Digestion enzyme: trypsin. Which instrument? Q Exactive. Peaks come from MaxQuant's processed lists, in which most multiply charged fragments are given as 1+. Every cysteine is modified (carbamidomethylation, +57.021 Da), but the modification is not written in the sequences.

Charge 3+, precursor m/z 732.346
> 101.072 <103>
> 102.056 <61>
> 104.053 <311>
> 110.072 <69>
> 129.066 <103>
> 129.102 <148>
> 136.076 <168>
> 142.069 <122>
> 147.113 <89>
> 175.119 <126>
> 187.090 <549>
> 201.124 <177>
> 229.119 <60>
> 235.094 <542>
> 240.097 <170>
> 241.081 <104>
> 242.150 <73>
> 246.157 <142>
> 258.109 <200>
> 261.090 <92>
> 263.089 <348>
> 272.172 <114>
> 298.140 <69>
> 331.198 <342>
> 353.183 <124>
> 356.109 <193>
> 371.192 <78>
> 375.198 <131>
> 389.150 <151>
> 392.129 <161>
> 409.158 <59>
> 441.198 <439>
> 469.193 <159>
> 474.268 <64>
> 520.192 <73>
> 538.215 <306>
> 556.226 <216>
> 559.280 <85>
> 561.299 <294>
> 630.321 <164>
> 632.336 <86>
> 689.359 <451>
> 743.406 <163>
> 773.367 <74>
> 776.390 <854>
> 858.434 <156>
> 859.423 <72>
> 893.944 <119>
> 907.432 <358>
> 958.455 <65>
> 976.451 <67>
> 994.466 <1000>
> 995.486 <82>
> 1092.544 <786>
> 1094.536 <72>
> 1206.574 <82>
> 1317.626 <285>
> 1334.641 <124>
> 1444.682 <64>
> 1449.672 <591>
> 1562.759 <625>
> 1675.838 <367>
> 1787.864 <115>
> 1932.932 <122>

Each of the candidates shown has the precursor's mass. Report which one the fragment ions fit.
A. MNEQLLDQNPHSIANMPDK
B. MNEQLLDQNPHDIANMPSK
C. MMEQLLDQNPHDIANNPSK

Select C (MMEQLLDQNPHDIANNPSK).

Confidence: 99%
Assigned peaks: imm(Q) at 101.072; imm(E) at 102.056; imm(M) at 104.053; imm(H) at 110.072; y1-H2O at 129.102; y1 at 147.113; int(LD-CO) at 201.124; int(LD) at 229.119; a2 at 235.094; int(EQ-H2O) at 240.097; int(QL) at 242.150; int(EQ) at 258.109; int(ME) at 261.090; b2 at 263.089; y3 at 331.198; int(EQL-H2O) at 353.183; int(EQL) at 371.192; int(MEQ) at 389.150; b3 at 392.129; b4 at 520.192; y5 at 559.280; y6 at 630.321; y7 at 743.406; y14-NH3++ at 773.367; y8 at 858.434; y16-NH3++ at 893.944; y17-NH3++ at 958.455; y9 at 995.486; y10 at 1092.544; y11 at 1206.574; y12-NH3 at 1317.626; y12 at 1334.641; y13 at 1449.672; y14 at 1562.759; y15 at 1675.838; y17 at 1932.932